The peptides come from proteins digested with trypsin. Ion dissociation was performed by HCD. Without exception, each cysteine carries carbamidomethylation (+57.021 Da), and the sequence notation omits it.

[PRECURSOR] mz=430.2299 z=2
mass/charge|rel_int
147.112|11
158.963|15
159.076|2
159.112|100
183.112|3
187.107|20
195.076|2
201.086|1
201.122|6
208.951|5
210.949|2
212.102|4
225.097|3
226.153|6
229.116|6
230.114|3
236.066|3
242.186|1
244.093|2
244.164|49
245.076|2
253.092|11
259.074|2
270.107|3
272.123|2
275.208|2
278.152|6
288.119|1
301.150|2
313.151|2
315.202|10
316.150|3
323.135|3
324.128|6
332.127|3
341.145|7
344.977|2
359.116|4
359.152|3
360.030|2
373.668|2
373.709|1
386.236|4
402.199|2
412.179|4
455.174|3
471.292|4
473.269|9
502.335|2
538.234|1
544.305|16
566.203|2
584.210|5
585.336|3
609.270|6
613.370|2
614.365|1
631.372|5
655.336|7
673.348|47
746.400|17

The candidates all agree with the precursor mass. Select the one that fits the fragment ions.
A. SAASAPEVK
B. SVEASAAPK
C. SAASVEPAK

SVEASAAPK (B). The matched b and y ions number 3 for A, 9 for B and 4 for C.

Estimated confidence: confident
Peak assignments: 147.112 is y1 | 159.076 is int. AS | 159.112 is a2 | 187.107 is b2 | 201.086 is int. EA | 201.122 is int. VE-CO | 212.102 is int. ASA-H2O | 226.153 is y2-H2O | 229.116 is int. VE | 230.114 is int. ASA | 244.164 is y2 | 270.107 is int. EAS-H2O | 288.119 is int. EAS | 301.150 is int. ASAA | 315.202 is y3 | 316.150 is b3 | 359.152 is int. EASA | 386.236 is y4 | 473.269 is y5 | 544.305 is y6 | 655.336 is y7-H2O | 673.348 is y7
Probably mixed in: DHAMEMK, 2+, precursor 431.18. Ions: 253.092 is b2 | 278.152 is y2 | 324.128 is b3 | 538.234 is y4 | 584.210 is b5 | 609.270 is y5